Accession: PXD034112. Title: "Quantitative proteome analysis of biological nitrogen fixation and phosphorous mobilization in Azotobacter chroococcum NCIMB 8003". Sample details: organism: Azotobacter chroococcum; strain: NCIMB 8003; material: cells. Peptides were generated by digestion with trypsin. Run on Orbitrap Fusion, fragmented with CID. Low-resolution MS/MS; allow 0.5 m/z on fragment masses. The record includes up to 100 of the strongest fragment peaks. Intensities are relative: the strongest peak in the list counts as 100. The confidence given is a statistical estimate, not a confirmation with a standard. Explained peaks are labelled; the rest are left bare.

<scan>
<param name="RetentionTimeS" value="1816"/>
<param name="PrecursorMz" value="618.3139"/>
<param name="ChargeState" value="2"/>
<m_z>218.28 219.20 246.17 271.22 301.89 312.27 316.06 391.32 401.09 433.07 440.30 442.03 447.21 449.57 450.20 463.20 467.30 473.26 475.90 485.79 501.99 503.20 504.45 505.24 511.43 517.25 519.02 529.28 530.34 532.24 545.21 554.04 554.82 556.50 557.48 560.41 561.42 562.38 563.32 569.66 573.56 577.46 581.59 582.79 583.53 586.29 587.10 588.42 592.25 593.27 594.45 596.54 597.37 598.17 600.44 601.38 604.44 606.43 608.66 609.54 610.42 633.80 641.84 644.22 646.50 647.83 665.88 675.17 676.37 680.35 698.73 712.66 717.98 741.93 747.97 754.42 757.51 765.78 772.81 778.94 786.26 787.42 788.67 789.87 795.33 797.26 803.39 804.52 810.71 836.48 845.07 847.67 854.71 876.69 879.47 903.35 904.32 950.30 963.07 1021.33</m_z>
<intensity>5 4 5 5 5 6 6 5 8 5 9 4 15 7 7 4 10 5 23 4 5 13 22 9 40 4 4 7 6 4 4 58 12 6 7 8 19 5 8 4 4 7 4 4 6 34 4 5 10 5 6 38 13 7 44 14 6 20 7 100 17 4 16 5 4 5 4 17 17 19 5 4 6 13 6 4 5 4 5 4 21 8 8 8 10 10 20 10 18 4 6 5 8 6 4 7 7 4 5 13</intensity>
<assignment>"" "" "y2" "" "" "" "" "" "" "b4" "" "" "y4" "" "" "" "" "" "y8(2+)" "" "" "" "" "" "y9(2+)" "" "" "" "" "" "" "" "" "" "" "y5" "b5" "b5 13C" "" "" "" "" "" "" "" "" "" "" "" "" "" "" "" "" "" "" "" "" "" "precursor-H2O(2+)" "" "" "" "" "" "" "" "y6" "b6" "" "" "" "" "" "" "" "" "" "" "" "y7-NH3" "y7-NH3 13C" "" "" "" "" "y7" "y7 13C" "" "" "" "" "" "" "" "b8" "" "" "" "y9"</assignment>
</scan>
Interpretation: LTAM(+15.99)QDINSAR
Match confidence: confident, 99%
Alternatives: none
PTMs: oxidation on M4
Molecular formula: C49H86N16O19S
Calculated mass: 1234.5976 Da
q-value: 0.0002
Order not fixed by the main ion series: L1-T2, A10-R11